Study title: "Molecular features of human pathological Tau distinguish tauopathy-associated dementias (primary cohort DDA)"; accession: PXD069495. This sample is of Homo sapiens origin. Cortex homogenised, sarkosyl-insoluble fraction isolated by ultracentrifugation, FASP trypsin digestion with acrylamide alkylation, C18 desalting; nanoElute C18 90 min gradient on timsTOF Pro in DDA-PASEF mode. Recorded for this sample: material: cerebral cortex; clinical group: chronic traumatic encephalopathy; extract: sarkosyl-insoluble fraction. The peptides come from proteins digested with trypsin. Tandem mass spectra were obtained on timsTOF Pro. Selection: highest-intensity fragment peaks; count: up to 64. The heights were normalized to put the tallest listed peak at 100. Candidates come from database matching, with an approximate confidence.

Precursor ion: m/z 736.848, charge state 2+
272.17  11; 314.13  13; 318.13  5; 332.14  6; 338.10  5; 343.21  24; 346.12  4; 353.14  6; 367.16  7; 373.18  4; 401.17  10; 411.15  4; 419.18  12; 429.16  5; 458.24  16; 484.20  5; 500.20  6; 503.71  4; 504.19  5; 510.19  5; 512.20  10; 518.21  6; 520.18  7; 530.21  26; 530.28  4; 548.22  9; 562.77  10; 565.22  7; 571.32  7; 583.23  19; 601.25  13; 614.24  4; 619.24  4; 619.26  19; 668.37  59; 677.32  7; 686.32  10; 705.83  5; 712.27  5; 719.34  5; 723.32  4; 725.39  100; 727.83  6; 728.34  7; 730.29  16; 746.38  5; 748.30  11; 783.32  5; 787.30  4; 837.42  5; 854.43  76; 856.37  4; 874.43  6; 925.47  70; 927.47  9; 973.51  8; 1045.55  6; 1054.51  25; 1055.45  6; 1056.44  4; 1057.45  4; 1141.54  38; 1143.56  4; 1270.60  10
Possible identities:
* TTESEAEGPLDAPR 99%
Mods: none
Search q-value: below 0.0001
From protein: F-box only protein 41 (FBXO41, Q8TF61)
Residues: 493-506
Neutral mass: 1471.681 Da
Annotated peaks:
272.17  11 "y2"; 314.13  13 "b3-H2O"; 318.13  5 "TES internal"; 332.14  6 "b3"; 338.10  5 "?"; 343.21  24 "y3"; 346.12  4 "ESE internal"; 353.14  6 "?"; 367.16  7 "?"; 373.18  4 "?"; 401.17  10 "b4-H2O"; 411.15  4 "?"; 419.18  12 "b4"; 429.16  5 "?"; 458.24  16 "y4"; 484.20  5 "?"; 500.20  6 "?"; 503.71  4 "?"; 504.19  5 "?"; 510.19  5 "?"; 512.20  10 "?"; 518.21  6 "?"; 520.18  7 "?"; 530.21  26 "b5-H2O"; 530.28  4 "?"; 548.22  9 "b5"; 562.77  10 "y11-NH3²⁺"; 565.22  7 "?"; 571.32  7 "y5"; 583.23  19 "?"; 601.25  13 "b6-H2O"; 614.24  4 "?"; 619.24  4 "?"; 619.26  19 "b6"; 668.37  59 "y6"; 677.32  7 "y13-H2O²⁺"; 686.32  10 "y13²⁺"; 705.83  5 "?"; 712.27  5 "?"; 719.34  5 "?"; 723.32  4 "?"; 725.39  100 "y7"; 727.83  6 "precursor-H2O²⁺"; 728.34  7 "?"; 730.29  16 "b7-H2O"; 746.38  5 "?"; 748.30  11 "b7"; 783.32  5 "?"; 787.30  4 "?"; 837.42  5 "y8-NH3"; 854.43  76 "y8"; 856.37  4 "?"; 874.43  6 "?"; 925.47  70 "y9"; 927.47  9 "?"; 973.51  8 "?"; 1045.55  6 "?"; 1054.51  25 "y10"; 1055.45  6 "?"; 1056.44  4 "?"; 1057.45  4 "?"; 1141.54  38 "y11"; 1143.56  4 "?"; 1270.60  10 "y12"